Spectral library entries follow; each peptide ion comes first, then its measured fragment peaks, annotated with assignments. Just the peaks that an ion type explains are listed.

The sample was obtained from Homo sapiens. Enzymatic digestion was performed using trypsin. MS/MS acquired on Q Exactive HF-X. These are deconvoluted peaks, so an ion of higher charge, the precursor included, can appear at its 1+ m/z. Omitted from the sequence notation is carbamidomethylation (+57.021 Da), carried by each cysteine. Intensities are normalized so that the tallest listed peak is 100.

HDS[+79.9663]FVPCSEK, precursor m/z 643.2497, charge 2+
217.0814|4% internal SE,235.0827|5% b2-H2O,253.0933|55% b2,258.0909|7% internal PC,258.1443|7% y2-H2O
276.1568|5% y2,322.1161|12% b3-H3PO4,345.1208|3% internal PCS,363.1906|16% y3,420.0941|4% b3
469.1821|24% b4-H3PO4,474.1665|8% internal PCSE,523.2192|8% y4,568.2496|18% b5-H3PO4,602.2630|7% y5-H2O
620.2712|100% y5,638.2323|26% a5,666.2284|35% b5,719.3424|14% y6,866.4088|9% y7
935.4250|25% y8-H3PO4,1033.4117|5% y8,1050.4550|26% y9-H3PO4,1285.4908|32% precursor
P(correct): 99%

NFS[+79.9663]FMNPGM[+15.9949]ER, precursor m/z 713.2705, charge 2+
234.1243|38% a2,262.1205|13% b2,331.1407|100% b3-H3PO4,605.2762|88% y5,655.3181|30% y6-CH4SO
719.3145|56% y6,850.3456|19% y7,933.4312|56% y8-CH4SO,997.4207|47% y8,1066.4523|38% y9-H3PO4
P(correct): 98%

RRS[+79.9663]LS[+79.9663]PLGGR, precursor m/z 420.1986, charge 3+
240.6087|24% b3(2+),248.1617|21% b4-H3PO4(2+),289.1622|38% y3,402.2457|18% y4,482.2779|7% y5-NH3
499.3001|88% y5,568.3191|12% y6-H3PO4,662.3147|100% b5-H3PO4
P(correct): 99%